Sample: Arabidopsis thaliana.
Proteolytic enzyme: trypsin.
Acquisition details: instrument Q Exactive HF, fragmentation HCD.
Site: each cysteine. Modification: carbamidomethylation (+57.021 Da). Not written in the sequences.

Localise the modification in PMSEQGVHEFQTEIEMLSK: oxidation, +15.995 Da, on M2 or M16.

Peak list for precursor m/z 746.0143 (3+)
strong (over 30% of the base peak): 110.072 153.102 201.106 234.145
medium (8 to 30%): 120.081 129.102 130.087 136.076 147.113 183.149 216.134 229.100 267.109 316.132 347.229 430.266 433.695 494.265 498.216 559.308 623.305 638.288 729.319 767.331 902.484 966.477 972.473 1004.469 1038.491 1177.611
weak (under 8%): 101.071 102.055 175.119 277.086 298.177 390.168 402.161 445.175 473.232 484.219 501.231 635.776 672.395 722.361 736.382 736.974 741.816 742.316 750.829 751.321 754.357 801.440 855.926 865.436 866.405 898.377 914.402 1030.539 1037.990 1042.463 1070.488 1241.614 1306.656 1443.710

The site that agrees with b2 at 229.100, b8 2+ at 433.695 and b9 2+ at 498.216 is M16 and not M2. The site is M16, and the peptide is written PMSEQGVHEFQTEIEM[+15.9949]LSK.

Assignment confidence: firm, 99%
Peak annotations: 201.106 is a2, 110.072 is immonium H, 234.145 is y2, 229.100 is b2, 129.102 is y1-H2O, 498.216 is b9 2+, 147.113 is y1, 433.695 is b8 2+, 120.081 is immonium F, 972.473 is y17-CH4SO 2+, 430.266 is y4-CH4SO, 347.229 is y3, 316.132 is b3, 494.265 is y4, 1004.469 is y17 2+, 966.477 is y8, 623.305 is y5, 902.484 is y8-CH4SO, 267.109 is internal HE, 559.308 is y5-CH4SO, 130.087 is y1-NH3, 729.319 is b7, 1177.611 is y10-CH4SO, 216.134 is y2-H2O, 750.829 is b13 2+, 754.357 is y12 2+, 402.161 is internal SEQG, 1241.614 is y10, 672.395 is y6-CH4SO, 101.071 is immonium Q, 102.055 is immonium E, 277.086 is internal EM[+15.9949], 722.361 is y12-CH4SO 2+, 865.436 is y7, 445.175 is b4, 1443.710 is y12-CH4SO, 801.440 is y7-CH4SO, 635.776 is b11 2+, 742.316 is b13-NH3 2+, 741.816 is b13-H2O 2+, 1030.539 is y9-CH4SO, 1306.656 is y11-CH4SO, 390.168 is internal IEM[+15.9949]